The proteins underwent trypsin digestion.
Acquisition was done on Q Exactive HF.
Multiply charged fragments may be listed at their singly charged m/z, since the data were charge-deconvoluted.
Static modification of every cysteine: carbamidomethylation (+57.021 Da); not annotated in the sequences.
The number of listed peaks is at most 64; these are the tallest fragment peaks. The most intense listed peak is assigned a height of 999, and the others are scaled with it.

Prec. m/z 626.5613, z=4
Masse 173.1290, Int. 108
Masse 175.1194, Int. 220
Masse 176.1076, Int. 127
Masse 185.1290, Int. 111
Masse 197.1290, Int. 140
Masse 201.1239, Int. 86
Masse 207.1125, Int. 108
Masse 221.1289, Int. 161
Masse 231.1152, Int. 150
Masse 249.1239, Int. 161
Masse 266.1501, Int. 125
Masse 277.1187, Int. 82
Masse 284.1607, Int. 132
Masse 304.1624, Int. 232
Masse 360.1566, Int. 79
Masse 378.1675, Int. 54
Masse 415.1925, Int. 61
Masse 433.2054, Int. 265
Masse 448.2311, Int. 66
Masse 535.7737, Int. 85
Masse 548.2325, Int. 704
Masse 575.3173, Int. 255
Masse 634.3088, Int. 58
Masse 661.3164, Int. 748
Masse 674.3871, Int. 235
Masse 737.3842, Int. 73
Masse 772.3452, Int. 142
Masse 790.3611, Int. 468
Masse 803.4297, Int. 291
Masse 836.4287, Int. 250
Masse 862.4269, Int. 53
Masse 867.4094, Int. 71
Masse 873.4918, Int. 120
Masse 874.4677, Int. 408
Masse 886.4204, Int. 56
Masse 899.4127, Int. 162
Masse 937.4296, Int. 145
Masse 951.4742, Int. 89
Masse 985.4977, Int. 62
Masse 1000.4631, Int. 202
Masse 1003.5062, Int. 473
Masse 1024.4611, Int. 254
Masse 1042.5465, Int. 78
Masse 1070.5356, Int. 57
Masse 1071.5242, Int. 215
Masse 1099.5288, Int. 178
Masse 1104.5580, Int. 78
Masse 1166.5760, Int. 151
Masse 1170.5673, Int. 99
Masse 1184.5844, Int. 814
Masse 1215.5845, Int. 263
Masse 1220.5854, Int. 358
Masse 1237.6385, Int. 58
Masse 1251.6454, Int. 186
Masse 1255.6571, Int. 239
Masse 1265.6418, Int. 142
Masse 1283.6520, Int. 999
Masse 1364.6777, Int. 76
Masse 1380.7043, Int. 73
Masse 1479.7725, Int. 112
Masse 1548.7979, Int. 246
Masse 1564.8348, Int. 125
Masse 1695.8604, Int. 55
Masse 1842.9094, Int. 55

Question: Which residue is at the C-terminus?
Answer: R (arginine).

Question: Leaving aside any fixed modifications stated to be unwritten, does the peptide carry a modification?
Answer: No, none to report.

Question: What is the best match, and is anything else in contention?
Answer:
- LATVGAHGEPHNVPVSFEIDEER - very high

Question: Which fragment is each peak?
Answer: 173.13 TV-CO internal, 175.12 y1, 185.13 b2, 197.13 VP internal, 201.12 TV internal, 249.12 FE-CO internal, 266.15 PVS-H2O internal, 277.12 FE internal, 284.16 PVS internal, 304.16 y2, 415.19 y3-H2O, 433.21 y3, 448.23 PHNV internal, 535.77 b11^2, 548.23 y4, 661.32 y5, 772.35 y6-H2O, 790.36 y6, 836.43 b9, 937.43 y7, 1024.46 y8, 1042.55 a11, 1070.54 b11, 1166.58 b12-H2O, 1184.58 b12, 1220.59 y10, 1255.66 a13, 1265.64 b13-H2O, 1283.65 b13, 1380.70 b14, 1479.77 b15, 1548.80 b16-H2O, 1695.86 b17-H2O, 1842.91 b18

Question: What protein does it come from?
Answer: Pyridoxamine 5'-phosphate oxidase (SRIMR7_02475, A0ABY3YSN9), residues 19 to 41.

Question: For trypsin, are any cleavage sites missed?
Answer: Count: 0.

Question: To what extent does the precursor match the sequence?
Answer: The calculated m/z is 626.5608, so the error is +0.9 ppm.

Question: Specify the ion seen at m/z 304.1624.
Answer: m/z 304.1624: y2, the last 2 residues (ER), charge 1+.